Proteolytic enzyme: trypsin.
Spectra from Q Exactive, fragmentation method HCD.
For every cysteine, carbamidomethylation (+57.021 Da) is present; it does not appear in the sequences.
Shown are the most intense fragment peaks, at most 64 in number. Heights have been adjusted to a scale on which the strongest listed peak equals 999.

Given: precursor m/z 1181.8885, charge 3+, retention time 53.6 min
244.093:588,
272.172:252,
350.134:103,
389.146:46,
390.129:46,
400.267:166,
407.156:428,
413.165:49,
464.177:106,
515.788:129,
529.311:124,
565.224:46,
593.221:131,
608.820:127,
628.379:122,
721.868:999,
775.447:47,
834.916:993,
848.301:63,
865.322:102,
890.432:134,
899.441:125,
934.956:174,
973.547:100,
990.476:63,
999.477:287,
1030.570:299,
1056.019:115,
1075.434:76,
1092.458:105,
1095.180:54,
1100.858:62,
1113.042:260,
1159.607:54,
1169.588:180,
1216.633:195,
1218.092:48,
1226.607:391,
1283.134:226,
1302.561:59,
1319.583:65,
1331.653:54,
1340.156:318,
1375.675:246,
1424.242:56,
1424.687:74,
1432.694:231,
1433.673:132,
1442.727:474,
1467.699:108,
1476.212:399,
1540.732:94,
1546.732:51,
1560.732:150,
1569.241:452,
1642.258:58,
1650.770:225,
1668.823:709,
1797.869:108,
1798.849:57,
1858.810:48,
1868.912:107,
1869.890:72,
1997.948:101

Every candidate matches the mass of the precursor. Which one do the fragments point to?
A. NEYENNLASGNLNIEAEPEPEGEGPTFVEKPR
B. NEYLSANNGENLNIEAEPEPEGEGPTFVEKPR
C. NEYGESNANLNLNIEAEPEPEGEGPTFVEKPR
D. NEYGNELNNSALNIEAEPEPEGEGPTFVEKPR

C - NEYGESNANLNLNIEAEPEPEGEGPTFVEKPR. Looking at matched b and y ions, we get 32 for A, 33 for B, 38 for C and 32 for D.

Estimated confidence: almost certain
Peak identities:
  272.172 y2
  400.267 y3
  529.311 y4
  628.379 y5
  775.447 y6
  973.547 y8
  1030.570 y9
  515.788 y9(2+)
  1159.607 y10
  1216.633 y11
  608.820 y11(2+)
  1442.727 y13
  721.868 y13(2+)
  1668.823 y15
  834.916 y15(2+)
  1797.869 y16
  899.441 y16(2+)
  1868.912 y17
  934.956 y17(2+)
  1997.948 y18
  999.477 y18(2+)
  1056.019 y19(2+)
  1113.042 y20(2+)
  1169.588 y21(2+)
  1226.607 y22(2+)
  1283.134 y23(2+)
  1340.156 y24(2+)
  1375.675 y25(2+)
  1432.694 y26(2+)
  1476.212 y27(2+)
  1540.732 y28(2+)
  1569.241 y29(2+)
  1100.858 y30(3+)
  244.093 b2
  407.156 b3
  464.177 b4
  593.221 b5
  1092.458 b10
  1319.583 b12
  890.432 y16-18(2+)
  990.476 y18-18(2+)
  1218.092 y22-17(2+)
  1331.653 y24-17(2+)
  1467.699 y27-17(2+)
  1560.732 y29-17(2+)
  1642.258 y30-17(2+)
  389.146 b3-18
  390.129 b3-17
  848.301 b8-17
  1075.434 b10-17
  1302.561 b12-17
  1858.810 b17-17
  565.224 a5
  350.134 int EYG
  413.165 int EPEG